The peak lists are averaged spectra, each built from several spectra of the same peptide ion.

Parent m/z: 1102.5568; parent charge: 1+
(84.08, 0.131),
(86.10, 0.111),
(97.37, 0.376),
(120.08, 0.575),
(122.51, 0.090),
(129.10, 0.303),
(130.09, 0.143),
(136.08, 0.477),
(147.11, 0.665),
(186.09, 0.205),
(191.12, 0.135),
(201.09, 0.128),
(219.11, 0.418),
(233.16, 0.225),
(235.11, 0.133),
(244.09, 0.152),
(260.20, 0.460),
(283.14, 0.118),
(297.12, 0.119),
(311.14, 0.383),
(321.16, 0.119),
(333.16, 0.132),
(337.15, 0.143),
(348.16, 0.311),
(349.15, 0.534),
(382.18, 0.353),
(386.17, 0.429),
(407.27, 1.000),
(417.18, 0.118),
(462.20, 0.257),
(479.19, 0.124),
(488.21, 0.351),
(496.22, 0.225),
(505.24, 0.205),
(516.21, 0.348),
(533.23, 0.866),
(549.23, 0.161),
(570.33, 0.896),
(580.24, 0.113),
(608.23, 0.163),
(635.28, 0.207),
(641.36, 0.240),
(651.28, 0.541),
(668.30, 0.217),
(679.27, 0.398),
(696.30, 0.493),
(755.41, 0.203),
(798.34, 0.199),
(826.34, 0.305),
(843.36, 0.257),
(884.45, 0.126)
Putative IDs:
  FAENAYFIK, high, 99%
PTMs: none | Chemical formula: C54H75N11O14 | Monoisotopic mass: 1101.5495 Da | Share of listed intensity explained: 78% | Protein match: Tryptophanase (tnaA, P0A853) | Location: 231-239 | Species: Escherichia coli
Labelled peaks:
- immonium K-NH3, 84.08
- immonium L/I, 86.10
- immonium F, 120.08
- y1-H2O, 129.10
- immonium Y, 136.08
- y1, 147.11
- internal NA, 186.09
- a2, 191.12
- internal AE, 201.09
- b2, 219.11
- internal AY, 235.11
- internal EN, 244.09
- y2, 260.20
- internal YF-CO, 283.14
- internal YF, 311.14
- b3, 348.16
- internal NAY, 349.15
- internal AYF, 382.18
- internal AENA, 386.17
- y3, 407.27
- b4, 462.20
- internal NAYF, 496.22
- a5, 505.24
- b5-NH3, 516.21
- b5, 533.23
- y4, 570.33
- y5, 641.36
- a6, 668.30
- b6-NH3, 679.27
- b6, 696.30
- y6, 755.41
- b7-NH3, 826.34
- b7, 843.36
- y7, 884.45

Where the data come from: Species of origin: Escherichia coli. Fragmentation method: HCD.